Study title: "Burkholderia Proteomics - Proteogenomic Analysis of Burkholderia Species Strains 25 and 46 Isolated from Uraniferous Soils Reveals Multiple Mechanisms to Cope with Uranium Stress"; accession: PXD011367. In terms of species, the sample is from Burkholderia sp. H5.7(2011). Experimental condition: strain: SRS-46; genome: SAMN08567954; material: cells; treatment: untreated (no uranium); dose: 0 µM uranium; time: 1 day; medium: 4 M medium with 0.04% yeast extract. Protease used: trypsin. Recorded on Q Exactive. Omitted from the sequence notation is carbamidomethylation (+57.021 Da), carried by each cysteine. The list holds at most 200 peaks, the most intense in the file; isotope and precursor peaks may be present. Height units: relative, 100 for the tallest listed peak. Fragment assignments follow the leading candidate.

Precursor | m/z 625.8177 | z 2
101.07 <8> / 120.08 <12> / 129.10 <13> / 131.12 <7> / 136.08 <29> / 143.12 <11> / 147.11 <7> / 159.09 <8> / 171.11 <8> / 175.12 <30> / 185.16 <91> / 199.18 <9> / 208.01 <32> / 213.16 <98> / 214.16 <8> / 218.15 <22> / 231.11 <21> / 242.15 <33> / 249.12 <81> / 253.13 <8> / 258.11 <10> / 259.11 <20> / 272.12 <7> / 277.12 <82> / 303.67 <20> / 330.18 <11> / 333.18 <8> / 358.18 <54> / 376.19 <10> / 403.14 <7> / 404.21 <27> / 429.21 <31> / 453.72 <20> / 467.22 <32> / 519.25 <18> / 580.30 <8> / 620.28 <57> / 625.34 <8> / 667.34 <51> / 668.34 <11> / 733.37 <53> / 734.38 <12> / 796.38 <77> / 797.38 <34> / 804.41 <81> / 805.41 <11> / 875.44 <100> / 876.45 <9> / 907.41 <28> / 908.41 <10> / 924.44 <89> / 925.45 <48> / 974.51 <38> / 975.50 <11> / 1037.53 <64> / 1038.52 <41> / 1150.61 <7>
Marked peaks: 147.11 y1 | 218.15 y2 | 333.18 y3 | 404.21 y4 | 620.28 y6 | 733.37 y7 | 804.41 y8 | 875.44 y9 | 974.51 y10 | 277.12 b2 | 376.19 b3 | 129.10 y1-H2O | 259.11 b2-H2O | 358.18 b3-H2O | 429.21 b4-H2O | 249.12 a2 | 143.12 int(VA-CO) | 171.11 int(VA) | 242.15 int(VAA) | 258.11 int(ADA) | 120.08 imm. F | 734.38 y7 isotope | 876.45 y9 isotope
Best match: EFVAALTDADAK
Confidence: 99%
Bonds covered: 9 of 11 | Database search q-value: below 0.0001 | From protein: Glutamate synthase (gltD, A0A0J5Z9S3) | Order taken from the database: E1-F2, T7-D8